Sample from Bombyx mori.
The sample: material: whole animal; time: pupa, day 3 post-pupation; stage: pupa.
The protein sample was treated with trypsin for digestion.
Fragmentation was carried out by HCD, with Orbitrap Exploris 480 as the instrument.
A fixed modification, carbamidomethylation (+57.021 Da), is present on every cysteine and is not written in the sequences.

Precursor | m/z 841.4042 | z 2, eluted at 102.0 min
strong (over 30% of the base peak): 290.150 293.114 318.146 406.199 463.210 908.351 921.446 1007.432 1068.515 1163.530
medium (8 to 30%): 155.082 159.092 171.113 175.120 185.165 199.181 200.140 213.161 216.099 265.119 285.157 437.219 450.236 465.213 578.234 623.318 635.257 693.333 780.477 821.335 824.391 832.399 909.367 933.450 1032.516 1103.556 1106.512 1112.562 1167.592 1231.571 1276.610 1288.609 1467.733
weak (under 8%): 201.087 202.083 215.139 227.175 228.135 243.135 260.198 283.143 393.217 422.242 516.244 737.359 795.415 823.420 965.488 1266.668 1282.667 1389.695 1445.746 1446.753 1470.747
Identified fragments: 175.120 = y1, 463.210 = y4, 578.234 = y5, 635.257 = y6, 821.335 = y7, 1007.432 = y9, 1106.512 = y10, 1163.530 = y11, 1389.695 = y13, 293.114 = b2, 406.199 = b3, 1276.610 = b12, 265.119 = a2, 832.399 = precursor-18(2+), 171.113 = IG internal, 199.181 = LI-28 internal, 215.139 = EL-28 internal, 227.175 = LI internal, 243.135 = EL internal, 159.092 = Imm-W
Peptide: YELIGVVSWGN[Deamidated]GCAR - 0.99
Formula: C74H112N20O23S | Calculated monoisotopic mass: 1680.7930 Da | Error: +0.5 ppm | Explained intensity: 42% | Bonds covered: 11 of 14 | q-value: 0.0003 | Species: Bombyx mori